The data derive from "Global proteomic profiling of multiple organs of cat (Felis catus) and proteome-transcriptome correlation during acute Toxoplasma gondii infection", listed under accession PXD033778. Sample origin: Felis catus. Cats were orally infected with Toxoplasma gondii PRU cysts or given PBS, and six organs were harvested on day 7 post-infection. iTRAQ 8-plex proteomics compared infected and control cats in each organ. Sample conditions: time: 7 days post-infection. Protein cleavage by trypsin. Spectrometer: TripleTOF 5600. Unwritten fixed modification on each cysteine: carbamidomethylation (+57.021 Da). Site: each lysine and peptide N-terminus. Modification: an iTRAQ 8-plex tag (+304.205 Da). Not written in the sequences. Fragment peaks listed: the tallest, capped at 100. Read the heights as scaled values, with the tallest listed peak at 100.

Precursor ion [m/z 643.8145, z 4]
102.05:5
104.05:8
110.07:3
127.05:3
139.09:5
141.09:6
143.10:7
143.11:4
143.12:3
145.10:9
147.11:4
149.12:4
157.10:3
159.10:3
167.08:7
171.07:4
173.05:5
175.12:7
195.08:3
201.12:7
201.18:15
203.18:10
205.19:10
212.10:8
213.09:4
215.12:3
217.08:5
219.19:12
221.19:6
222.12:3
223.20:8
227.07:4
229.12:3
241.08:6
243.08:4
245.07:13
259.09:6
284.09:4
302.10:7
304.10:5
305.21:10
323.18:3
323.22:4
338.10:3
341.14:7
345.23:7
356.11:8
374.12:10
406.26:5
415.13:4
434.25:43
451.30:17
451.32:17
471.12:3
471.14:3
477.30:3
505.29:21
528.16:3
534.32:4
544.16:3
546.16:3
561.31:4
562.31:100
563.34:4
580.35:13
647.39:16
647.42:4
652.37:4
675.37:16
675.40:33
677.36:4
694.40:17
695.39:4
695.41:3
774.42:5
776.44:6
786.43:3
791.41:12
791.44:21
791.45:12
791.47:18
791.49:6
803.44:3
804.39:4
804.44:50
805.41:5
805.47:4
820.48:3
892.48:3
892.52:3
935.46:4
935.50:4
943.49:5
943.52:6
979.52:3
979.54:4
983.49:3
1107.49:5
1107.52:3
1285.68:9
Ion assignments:
- y1+, 451.32
- y2+, 580.35
- y3+, 694.40
- y4+, 791.45
- y5+, 892.52
- y6+, 979.54
- b1+, 434.25
- b2+, 505.29
- b3+, 562.31
- b4+, 675.40
- b5+, 804.44
- b8+, 1107.52
- y2-NH3+, 563.34
- y3-NH3+, 677.36
- y4-NH3+, 774.42
- b5-H2O+, 786.43
- a1+, 406.26
- a2+, 477.30
- a3+, 534.32
- a5+, 776.44
- int GD, 173.05
- int LS, 201.12
- int PN, 212.10
- int DE-CO, 217.08
- int DE-H2O, 227.07
- int DE, 245.07
- int GDE-H2O, 284.09
- int GDE, 302.10
- int PNE, 341.14
- imm(E), 102.05
- imm(M), 104.05
Candidate sequences: {"EAGIEMGDEEDLSTPNEK": "99%"}
Modified residues: only the fixed ones; Formula: C93[13C]14H174N26[15N]2O42S; Calculated mass: 2571.2472 Da; Precursor mass error: -7.1 ppm; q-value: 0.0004; Species: Felis catus; Residues the ladder does not order: M6-D8, E9-L12